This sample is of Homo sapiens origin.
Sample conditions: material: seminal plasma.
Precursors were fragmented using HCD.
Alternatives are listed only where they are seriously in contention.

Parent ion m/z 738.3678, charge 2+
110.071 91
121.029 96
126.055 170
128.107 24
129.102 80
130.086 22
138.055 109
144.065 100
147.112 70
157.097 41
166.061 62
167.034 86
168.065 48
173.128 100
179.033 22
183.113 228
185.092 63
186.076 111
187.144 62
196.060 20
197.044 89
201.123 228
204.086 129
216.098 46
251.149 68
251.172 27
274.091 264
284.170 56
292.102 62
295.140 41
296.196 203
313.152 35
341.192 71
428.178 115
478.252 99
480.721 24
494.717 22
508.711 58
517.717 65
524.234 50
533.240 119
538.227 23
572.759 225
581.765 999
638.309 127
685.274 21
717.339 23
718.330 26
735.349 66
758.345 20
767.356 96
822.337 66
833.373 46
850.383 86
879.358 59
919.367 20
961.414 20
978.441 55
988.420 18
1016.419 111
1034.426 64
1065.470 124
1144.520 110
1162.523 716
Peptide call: VTIPSQDQEHGHK
ID confidence: 0.99
Formula: C62H98N20O22
Precursor mass error: +3.1 ppm
Intensity explained: 66%
Protein match: Semenogelin-2 (SEMG2, Q02383)
Residues: 450-462
Taxon: Homo sapiens
Assigned peaks: 110.071 = Imm-H, 129.102 = y1-H2O+, 130.086 = y1-NH3+, 147.112 = y1+, 157.097 = PS-CO internal, 173.128 = a2+, 183.113 = b2-H2O+, 185.092 = PS internal, 201.123 = b2+, 216.098 = SQ internal, 284.170 = y2+, 295.140 = PSQ-H2O internal, 296.196 = b3-H2O+, 313.152 = PSQ internal, 341.192 = y3+, 428.178 = PSQD internal, 478.252 = y4+, 480.721 = y8-H2O++, 524.234 = y9-H2O++, 533.240 = y9++, 572.759 = y10-H2O++, 581.765 = y10++, 638.309 = y11++, 685.274 = PSQDQE internal, 717.339 = y6-H2O+, 718.330 = y6-NH3+, 735.349 = y6+, 850.383 = y7+, 961.414 = y8-NH3+, 978.441 = y8+, 1065.470 = y9+, 1144.520 = y10-H2O+, 1162.523 = y10+